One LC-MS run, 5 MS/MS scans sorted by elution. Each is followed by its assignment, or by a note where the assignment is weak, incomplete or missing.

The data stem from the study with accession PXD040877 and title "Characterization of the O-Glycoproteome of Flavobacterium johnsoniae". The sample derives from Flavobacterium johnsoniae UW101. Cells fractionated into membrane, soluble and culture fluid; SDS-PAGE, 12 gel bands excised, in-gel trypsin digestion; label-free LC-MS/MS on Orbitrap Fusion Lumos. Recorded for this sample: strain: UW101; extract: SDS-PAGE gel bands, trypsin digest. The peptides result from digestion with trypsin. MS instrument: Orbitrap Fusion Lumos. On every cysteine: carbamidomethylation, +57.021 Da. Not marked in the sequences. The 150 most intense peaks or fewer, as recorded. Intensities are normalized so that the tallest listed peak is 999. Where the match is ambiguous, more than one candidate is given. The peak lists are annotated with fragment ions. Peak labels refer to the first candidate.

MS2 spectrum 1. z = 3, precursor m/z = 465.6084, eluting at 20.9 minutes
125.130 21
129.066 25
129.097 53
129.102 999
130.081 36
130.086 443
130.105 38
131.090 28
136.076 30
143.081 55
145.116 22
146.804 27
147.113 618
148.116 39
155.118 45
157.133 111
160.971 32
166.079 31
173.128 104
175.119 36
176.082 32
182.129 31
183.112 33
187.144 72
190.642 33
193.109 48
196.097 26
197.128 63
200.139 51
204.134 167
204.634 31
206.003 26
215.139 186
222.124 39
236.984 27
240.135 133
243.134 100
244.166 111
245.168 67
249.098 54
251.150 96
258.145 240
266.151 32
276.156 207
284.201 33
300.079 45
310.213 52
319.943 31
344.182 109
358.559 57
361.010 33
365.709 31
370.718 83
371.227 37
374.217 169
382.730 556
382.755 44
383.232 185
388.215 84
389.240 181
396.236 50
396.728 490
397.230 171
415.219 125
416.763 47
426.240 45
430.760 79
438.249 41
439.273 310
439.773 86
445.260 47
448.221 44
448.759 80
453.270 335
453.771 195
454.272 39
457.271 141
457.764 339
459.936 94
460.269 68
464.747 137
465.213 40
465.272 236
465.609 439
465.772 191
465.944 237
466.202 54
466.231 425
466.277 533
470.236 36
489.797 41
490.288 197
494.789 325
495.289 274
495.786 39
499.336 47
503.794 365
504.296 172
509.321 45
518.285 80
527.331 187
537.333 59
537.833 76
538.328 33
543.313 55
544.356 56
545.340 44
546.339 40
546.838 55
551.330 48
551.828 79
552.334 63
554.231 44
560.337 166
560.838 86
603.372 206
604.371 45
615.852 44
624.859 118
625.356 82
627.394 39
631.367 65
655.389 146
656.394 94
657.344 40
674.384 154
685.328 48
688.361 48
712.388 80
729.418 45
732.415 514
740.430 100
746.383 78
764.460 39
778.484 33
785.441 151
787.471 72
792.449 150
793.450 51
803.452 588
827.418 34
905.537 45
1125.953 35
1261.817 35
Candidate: unknown
Measured neutral mass: 1393.803 Da
Seems to contain ions of: KATLEIEK, charge 2, m/z 466.28; its peaks: y1 147.113 | b2 200.139 | y2 276.156 | y3 389.240 | y4 518.285 | b5 543.313 | y5 631.367 | b6 656.394 | y6 732.415 | b7 785.441 | y7 803.452

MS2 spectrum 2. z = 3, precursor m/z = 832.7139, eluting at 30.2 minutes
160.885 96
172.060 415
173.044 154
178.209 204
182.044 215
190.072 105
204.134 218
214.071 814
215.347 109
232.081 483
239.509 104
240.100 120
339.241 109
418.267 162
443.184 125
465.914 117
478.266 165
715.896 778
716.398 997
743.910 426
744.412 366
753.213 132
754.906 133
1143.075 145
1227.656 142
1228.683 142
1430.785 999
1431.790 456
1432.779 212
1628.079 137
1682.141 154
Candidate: unknown
Measured neutral mass: 2495.120 Da

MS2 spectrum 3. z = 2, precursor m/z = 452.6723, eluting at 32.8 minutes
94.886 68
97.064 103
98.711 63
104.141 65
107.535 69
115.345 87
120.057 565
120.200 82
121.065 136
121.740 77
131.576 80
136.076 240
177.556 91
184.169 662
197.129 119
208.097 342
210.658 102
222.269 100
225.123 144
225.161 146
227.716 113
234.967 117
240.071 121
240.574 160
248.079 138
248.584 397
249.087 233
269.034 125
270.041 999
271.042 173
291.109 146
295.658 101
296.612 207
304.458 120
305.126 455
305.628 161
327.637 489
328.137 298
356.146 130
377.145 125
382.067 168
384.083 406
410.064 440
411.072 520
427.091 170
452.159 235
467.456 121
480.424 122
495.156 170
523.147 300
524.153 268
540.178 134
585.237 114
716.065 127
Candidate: none found
Measured neutral mass: 903.330 Da

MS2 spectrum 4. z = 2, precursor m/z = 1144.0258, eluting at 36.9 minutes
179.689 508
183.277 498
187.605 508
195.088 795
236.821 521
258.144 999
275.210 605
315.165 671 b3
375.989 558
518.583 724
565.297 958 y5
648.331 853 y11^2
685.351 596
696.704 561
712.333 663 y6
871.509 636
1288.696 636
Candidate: NSIVM(ox)GCVDQNEVIM(ox)PFSSK [0.60]
Measured neutral mass: 2286.037 Da

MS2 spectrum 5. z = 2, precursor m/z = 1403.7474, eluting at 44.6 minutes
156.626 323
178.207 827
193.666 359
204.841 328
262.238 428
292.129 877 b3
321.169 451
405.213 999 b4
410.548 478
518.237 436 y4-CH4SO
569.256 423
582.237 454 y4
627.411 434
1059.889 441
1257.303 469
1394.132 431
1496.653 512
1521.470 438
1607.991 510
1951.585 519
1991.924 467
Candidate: GAYLIDVVNGTIKPIIQNTTIM(ox)QCK [0.60]
Measured neutral mass: 2805.480 Da